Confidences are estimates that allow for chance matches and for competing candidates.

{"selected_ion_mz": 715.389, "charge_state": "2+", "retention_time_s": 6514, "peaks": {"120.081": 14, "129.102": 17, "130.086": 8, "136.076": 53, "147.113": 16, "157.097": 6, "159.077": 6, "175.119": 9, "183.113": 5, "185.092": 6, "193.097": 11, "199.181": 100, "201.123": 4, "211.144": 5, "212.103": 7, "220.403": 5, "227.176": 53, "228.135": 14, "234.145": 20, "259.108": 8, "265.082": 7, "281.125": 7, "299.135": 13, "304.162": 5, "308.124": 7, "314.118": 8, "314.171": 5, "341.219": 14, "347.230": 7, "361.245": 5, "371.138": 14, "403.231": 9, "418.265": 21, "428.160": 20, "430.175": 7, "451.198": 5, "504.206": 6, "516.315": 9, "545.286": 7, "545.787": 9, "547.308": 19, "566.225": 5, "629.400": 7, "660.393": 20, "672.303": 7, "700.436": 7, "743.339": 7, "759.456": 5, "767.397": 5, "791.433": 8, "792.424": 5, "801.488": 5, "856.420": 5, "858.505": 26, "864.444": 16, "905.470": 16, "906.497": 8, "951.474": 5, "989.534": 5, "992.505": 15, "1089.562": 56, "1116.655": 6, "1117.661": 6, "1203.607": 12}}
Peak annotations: 129.102 y1-H2O, 130.086 y1-NH3, 147.113 y1, 157.097 internal-PS-CO, 183.113 internal-LS-H2O, 185.092 internal-PS, 199.181 a2, 201.123 internal-LS, 212.103 internal-NP, 227.176 b2, 228.135 internal-LN, 234.145 y2, 281.125 internal-NPS-H2O, 299.135 internal-NPS, 314.171 internal-LEA, 341.219 b3, 347.230 y3, 418.265 y4, 430.175 internal-PSNM, 545.286 y10^2, 545.787 y10^2 isotope, 547.308 y5, 660.393 y6, 672.303 internal-PSNMLE, 791.433 y7, 905.470 y8, 992.505 y9, 1089.562 y10, 1203.607 y11
Top candidate: LLNPSNMLEALSK
Certainty: 0.99
Modified residues: none | Share of listed intensity explained: 60% | Residues the ladder does not order: none

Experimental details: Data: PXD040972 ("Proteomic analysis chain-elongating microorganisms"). Sample conditions: organism: Clostridium kluyveri-dominated enrichment culture; material: cell pellet; medium: mineral medium. Proteins were digested with trypsin. Spectra were acquired by HCD fragmentation; the instrument was Q Exactive.